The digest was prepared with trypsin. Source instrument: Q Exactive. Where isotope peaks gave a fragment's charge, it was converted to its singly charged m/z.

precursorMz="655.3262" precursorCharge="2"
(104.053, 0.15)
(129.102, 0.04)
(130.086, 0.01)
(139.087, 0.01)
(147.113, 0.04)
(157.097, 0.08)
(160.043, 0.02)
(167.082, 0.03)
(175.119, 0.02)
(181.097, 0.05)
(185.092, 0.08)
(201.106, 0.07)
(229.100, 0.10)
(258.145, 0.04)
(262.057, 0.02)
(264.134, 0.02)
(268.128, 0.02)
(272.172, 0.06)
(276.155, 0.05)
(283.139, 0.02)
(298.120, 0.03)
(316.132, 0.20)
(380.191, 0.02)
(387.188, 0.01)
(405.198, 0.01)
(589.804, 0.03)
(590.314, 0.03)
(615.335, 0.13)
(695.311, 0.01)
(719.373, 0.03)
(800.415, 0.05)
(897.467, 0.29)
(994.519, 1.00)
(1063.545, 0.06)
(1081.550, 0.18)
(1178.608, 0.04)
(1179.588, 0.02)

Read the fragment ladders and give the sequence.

The precursor is at m/z 655.3262, its charge is 2+, and its neutral mass is 1308.638 Da.

The y-ion series, read from the C-terminus, with a start of 19.018 (water plus a proton):
y1 147.113: +128.095 = K
y2 276.155: +129.042 = E
y3 405.198: +129.043 = E
y5 615.335: +210.137 = a gap, perhaps L/I + P
y7 800.415: +185.080 = a gap, perhaps A + N, or G + Q
y8 897.467: +97.052 = P
y9 994.519: +97.052 = P
y10 1081.550: +87.031 = S
y11 1178.608: +97.058 = P
Mass difference, last y ion to MH+: 131.04 = M

Start at 1.007 (a proton) and follow the b series from the N-terminus:
b2 229.100: +228.093 = a gap, perhaps D + L/I, or E + V, or M + P, or N + N
b3 316.132: +87.032 = S
b(n) 695.311: +379.179 = an unread stretch

What the steps support is MPSPP(185.080 Da)(210.137 Da)EEK; they leave the rest open.

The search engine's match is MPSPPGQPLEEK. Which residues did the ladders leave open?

Gap 185.080 -> GQ (185.080)
Gap 210.137 -> PL (210.137)
The whole peptide comes to 1308.638 Da, against 1308.638 measured.

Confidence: 0.99
Explained peaks: 994.519 is y9+, 897.467 is y8+, 316.132 is b3+, 1081.550 is y10+, 104.053 is imm. M, 615.335 is y5+, 229.100 is b2+, 185.092 is int PS, 157.097 is int PS-CO, 201.106 is a2+, 1063.545 is y10-H2O+, 800.415 is y7+, 276.155 is y2+, 147.113 is y1+, 258.145 is y2-H2O+, 129.102 is y1-H2O+, 1178.608 is y11+, 589.804 is y11++, 167.082 is int PS-H2O, 298.120 is b3-H2O+, 380.191 is int PPGQ, 283.139 is int PGQ, 387.188 is y3-H2O+, 405.198 is y3+, 130.086 is y1-NH3+, 695.311 is b7+